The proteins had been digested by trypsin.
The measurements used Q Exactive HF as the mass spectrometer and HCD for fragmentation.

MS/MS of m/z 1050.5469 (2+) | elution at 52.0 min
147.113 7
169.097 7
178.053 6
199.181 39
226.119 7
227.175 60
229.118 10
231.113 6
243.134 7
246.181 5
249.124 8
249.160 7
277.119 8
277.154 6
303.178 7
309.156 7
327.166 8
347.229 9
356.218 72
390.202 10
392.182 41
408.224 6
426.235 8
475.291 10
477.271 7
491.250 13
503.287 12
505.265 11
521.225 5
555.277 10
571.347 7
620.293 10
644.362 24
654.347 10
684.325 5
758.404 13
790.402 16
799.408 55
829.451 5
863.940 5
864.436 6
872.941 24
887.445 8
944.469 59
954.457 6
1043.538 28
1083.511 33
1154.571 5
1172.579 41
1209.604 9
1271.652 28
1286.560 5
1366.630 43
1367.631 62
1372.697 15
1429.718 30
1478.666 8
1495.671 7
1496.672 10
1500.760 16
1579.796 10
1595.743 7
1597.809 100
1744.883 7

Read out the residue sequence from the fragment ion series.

Neutral mass 2099.079 Da (precursor m/z 1050.5469, 2+).

The y series goes from the C-terminus, and its starting value is water plus a proton (19.018):
y1 147.113: +128.095 = K
y2 246.181: +99.068 = V
y3 347.229: +101.048 = T
y 644.362: +297.133 = residues not identified by this step
y 758.404: +114.042 = N
y 887.445: +129.041 = E
y 944.469: +57.024 = G
y 1043.538: +99.069 = V
y 1172.579: +129.041 = E
y 1271.652: +99.073 = V
y 1372.697: +101.045 = T
y 1429.718: +57.021 = G
y 1500.760: +71.042 = A
y 1597.809: +97.049 = P
y 1744.883: +147.074 = F
How far from the last y ion to MH+? 355.20 = residues not identified by this step

The b series is read from the N-terminus and starts from a proton (1.007):
b2 227.175: +226.168 = a mass that would fit L/I + L/I
b3 356.218: +129.043 = E
b4 503.287: +147.069 = F
b 829.451: +326.164 = residues not identified by this step

Result: [226.168 Da]EFPAGTVEVGEN[297.133 Da]TVK, incomplete where a mass is shown.

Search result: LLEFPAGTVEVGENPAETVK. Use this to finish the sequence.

LL accounts for the 226.168 gap (calc. 226.168).
PAE accounts for the 297.133 gap (calc. 297.132).
Calculated mass 2099.079 Da; observed 2099.079 Da.

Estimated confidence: 0.99
Ions assigned: y16 1597.809, b3 356.218, b2 227.175, y9 944.469, y16 2+ 799.408, y11 1172.579, a2 199.181, y14 1429.718, y10 1043.538, y12 1271.652, y6 644.362, y17 2+ 872.941, y15 1500.760, y16-H2O 2+ 790.402, y13 1372.697, y7 758.404, b4 503.287, LEF internal 390.202, PAGTVE internal 555.277, a4 475.291, VE internal 229.118, y16-H2O 1579.796, y3 347.229, PAGT internal 327.166, y8 887.445, PAGTV internal 426.235, EF-CO internal 249.124, EF internal 277.119, PAG internal 226.119, LE internal 243.134, y17 1744.883, PA internal 169.097, y1 147.113, y17-NH3 2+ 864.436, y2 246.181, y11-H2O 1154.571, y17-H2O 2+ 863.940, b8 829.451